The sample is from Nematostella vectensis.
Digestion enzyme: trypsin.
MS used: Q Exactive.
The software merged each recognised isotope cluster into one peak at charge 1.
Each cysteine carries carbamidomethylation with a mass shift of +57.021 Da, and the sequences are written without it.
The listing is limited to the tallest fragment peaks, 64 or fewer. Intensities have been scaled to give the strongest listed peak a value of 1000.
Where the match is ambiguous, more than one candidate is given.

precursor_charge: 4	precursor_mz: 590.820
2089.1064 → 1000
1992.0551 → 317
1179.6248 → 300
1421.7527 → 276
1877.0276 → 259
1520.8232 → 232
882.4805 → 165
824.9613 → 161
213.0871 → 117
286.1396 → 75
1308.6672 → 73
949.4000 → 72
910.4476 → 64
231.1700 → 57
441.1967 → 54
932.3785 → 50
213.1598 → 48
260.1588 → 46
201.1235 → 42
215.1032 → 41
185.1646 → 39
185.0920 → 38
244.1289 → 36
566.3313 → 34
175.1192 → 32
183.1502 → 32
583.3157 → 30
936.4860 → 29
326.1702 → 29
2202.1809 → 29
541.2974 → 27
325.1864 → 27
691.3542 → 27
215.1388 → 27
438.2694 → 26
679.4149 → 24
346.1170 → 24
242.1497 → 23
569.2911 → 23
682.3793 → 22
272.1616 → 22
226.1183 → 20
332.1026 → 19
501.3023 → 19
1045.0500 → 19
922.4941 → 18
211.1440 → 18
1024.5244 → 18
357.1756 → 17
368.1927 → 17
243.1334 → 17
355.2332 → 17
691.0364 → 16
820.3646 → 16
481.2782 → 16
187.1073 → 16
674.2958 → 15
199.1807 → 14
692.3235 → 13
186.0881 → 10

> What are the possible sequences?
  SAIPDLDKVLELRPEFYQAR - 99%

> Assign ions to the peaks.
2089.1064: y17+
1992.0551: y16+
1179.6248: y9+
1421.7527: y11+
1877.0276: y15+
1520.8232: y12+
882.4805: y14++
824.9613: y13++
213.0871: int PD
1308.6672: y10+
910.4476: y7+
441.1967: int PDLD
213.1598: int VL
185.1646: int VL-CO
185.0920: int PD-CO
244.1289: int DK
175.1192: y1+
183.1502: int IP-CO
326.1702: int IPD
2202.1809: y18+
215.1388: int LE-CO
569.2911: int PDLDK
272.1616: b3+
1045.0500: y17++
922.4941: b9-NH3+
211.1440: int IP
243.1334: int LE

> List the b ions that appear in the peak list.
b3.

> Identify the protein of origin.
J domain-containing protein (NEMVEDRAFT_v1g174406, A7SUB0), residues 47 to 66.